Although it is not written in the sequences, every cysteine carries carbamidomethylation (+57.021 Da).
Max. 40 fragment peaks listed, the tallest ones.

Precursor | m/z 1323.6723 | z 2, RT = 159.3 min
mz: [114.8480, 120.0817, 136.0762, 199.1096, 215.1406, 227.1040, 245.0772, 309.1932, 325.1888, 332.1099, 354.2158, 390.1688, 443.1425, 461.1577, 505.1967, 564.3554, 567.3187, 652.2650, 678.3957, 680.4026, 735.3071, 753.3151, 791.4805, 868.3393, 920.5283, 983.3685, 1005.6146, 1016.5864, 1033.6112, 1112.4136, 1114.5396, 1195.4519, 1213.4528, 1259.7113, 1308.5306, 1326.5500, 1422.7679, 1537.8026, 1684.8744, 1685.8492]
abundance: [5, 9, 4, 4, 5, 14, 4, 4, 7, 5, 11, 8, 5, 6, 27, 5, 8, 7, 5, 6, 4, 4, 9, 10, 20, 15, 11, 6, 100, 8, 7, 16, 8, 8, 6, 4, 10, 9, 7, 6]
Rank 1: KGPAPLNLEIPEYDFTDDETLLVG
Probability: 90%
PTMs: none
Formula: C120H184N26O41
Calculated mass: 2645.3112 Da
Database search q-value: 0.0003
Protein match: Cytochrome b-c1 complex subunit Rieske, mitochondrial (RIP1, A0A1D8PJX3)
Location: 190-213
Organism: Candida albicans
Observed mass: 2645.330 Da
Fragment ions:
120.0817 → immonium F
136.0762 → immonium Y
199.1096 → internal-PE-CO
215.1406 → internal-TL
227.1040 → internal-PE
245.0772 → internal-DE
325.1888 → internal-PLN
332.1099 → internal-TDD
354.2158 → b4+
390.1688 → internal-PEY
461.1577 → internal-TDDE
505.1967 → internal-PEYD
564.3554 → b6+
567.3187 → internal-PLNLE
652.2650 → internal-PEYDF
678.3957 → b7+
680.4026 → internal-PLNLEI
753.3151 → internal-PEYDFT
791.4805 → b8+
920.5283 → b9+
1005.6146 → a10+
1016.5864 → b10-NH3+
1033.6112 → b10+
1114.5396 → b20-H2O++
1259.7113 → b12+
1422.7679 → b13+
1537.8026 → b14+
1684.8744 → b15+

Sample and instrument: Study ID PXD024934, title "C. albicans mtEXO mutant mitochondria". The sample was taken from Candida albicans. Recorded for this sample: material: isolated mitochondria; extract: FASP trypsin digest. The proteins were cleaved with trypsin. Mass spectrometer: LTQ Orbitrap Elite. Fragmentation method: HCD.